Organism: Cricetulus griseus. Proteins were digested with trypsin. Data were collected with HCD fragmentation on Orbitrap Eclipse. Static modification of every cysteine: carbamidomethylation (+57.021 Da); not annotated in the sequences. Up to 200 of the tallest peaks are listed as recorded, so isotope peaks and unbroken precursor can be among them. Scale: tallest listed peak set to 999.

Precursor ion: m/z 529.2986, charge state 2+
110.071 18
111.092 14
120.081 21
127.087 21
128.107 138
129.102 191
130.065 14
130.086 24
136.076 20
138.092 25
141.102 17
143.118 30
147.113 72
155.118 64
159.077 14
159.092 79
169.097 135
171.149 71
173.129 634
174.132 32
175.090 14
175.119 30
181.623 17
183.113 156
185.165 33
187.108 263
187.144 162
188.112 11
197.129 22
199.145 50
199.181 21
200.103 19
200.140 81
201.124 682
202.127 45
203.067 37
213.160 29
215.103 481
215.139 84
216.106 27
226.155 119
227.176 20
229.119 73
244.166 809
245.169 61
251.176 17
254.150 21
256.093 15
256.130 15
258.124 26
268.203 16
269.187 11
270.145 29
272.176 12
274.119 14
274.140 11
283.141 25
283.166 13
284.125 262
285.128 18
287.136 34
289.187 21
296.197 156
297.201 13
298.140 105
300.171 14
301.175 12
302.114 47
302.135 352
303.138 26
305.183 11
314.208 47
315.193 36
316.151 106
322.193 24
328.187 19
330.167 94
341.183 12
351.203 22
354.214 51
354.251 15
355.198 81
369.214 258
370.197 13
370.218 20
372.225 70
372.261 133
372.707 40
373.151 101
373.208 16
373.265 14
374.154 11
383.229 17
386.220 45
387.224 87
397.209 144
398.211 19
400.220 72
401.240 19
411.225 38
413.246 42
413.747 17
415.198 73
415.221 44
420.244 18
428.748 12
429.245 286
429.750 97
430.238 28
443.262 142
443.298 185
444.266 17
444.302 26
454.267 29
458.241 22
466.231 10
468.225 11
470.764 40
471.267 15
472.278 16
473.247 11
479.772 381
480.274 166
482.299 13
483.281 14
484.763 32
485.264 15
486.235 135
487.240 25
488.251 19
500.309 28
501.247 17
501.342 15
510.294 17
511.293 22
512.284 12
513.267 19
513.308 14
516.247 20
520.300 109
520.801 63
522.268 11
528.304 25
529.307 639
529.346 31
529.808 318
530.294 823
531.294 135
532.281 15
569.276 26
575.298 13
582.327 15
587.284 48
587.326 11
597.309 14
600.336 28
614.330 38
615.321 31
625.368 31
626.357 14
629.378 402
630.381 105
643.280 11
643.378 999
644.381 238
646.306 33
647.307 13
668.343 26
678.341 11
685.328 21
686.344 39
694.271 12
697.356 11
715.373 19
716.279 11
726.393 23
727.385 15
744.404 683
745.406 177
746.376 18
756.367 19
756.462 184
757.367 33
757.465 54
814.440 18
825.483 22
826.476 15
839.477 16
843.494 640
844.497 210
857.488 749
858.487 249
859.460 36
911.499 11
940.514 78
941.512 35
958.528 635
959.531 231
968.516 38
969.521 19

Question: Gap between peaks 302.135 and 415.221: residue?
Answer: Peak-to-peak difference 113.086; matches leucine or isoleucine (L/I), residue mass 113.084.

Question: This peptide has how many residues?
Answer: The peptide is 10 residues long.

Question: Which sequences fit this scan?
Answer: VDSLLSAQPK
ID confidence: very high
Other possibilities: n/a

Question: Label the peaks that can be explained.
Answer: 147.113 y1+, 244.166 y2+, 372.225 y3+, 443.262 y4+, 643.378 y6+, 322.193 y6++, 756.462 y7+, 843.494 y8+, 958.528 y9+, 215.103 b2+, 302.135 b3+, 415.221 b4+, 129.102 y1-H2O+, 130.086 y1-NH3+, 226.155 y2-H2O+, 354.214 y3-H2O+, 355.198 y3-NH3+, 512.284 y5-H2O+, 513.267 y5-NH3+, 625.368 y6-H2O+, 626.357 y6-NH3+, 825.483 y8-H2O+, 826.476 y8-NH3+, 413.246 y8-H2O++, 940.514 y9-H2O+, 470.764 y9-H2O++, 284.125 b3-H2O+, 397.209 b4-H2O+, 510.294 b5-H2O+, 187.108 a2+, 274.140 a3+, 387.224 a4+, 159.077 int. SA, 199.181 int. LL-CO, 200.103 int. AQ, 203.067 int. DS, 227.176 int. LL, 287.136 int. SAQ, 298.140 int. DSL-H2O, 316.151 int. DSL, 400.220 int. LSAQ, 401.240 int. SLLS, 188.112 a2+ iso1, 216.106 b2+ iso1, 245.169 y2+ iso1, 285.128 b3-H2O+ iso1, 303.138 b3+ iso1, 398.211 b4-H2O+ iso1, 413.747 y8-H2O++ iso1, 444.266 y4+ iso1, 471.267 y9-H2O++ iso1, 644.381 y6+ iso1, 757.465 y7+ iso1, 844.497 y8+ iso1, 941.512 y9-H2O+ iso1, 959.531 y9+ iso1
Probably co-isolated: VTLDWAKPK (2+, m/z 529.31): 201.124 b2+, 314.208 b3+, 372.261 y3+, 443.298 y4+, 629.378 y5+, 744.404 y6+, 857.488 y7+, 911.499 b8+